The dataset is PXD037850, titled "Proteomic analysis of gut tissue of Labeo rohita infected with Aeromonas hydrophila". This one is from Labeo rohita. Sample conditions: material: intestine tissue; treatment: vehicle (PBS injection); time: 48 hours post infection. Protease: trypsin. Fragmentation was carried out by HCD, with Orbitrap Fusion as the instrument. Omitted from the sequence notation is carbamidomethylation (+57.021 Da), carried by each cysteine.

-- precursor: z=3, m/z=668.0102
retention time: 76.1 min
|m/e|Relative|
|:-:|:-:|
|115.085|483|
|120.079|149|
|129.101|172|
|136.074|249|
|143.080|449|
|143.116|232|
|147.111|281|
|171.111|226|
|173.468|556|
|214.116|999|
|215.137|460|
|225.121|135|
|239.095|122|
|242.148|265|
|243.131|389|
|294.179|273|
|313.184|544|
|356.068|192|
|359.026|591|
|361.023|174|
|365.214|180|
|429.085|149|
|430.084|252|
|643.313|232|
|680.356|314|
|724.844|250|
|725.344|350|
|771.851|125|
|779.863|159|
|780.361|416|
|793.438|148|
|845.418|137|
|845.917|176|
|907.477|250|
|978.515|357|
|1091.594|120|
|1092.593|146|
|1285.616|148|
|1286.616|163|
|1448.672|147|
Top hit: (+43.01)-VAVLQYGNENQHQLAFK
Confidence: high, 85%
Other candidates: none found
Mods: carbamylation on the N-terminus
Share of listed intensity explained: 60%
Cleavages seen: 8 of 16
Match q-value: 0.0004
Source protein: Phosphorylase b kinase regulatory subunit (ROHU_015029, A0A498NR97)
Organism: Labeo rohita
Neutral mass: 2001.009 Da
Peak assignments: 214.12 -> b2+, 313.18 -> b3+, 115.09 -> a1+, 143.08 -> b1+, 780.36 -> y13-NH3++, 725.34 -> y12++ M+1, 147.11 -> y1+, 294.18 -> y2+, 242.15 -> int. LQ, 724.84 -> y12++, 136.07 -> immonium Y, 643.31 -> y11++, 143.12 -> int. AV-CO, 171.11 -> int. AV, 365.21 -> y3+, 845.92 -> b15-H2O++, 129.10 -> y1-H2O+, 1286.62 -> y11+ M+1, 779.86 -> y13-H2O++, 120.08 -> immonium F, 1285.62 -> y11+, 1448.67 -> y12+, 845.42 -> y14++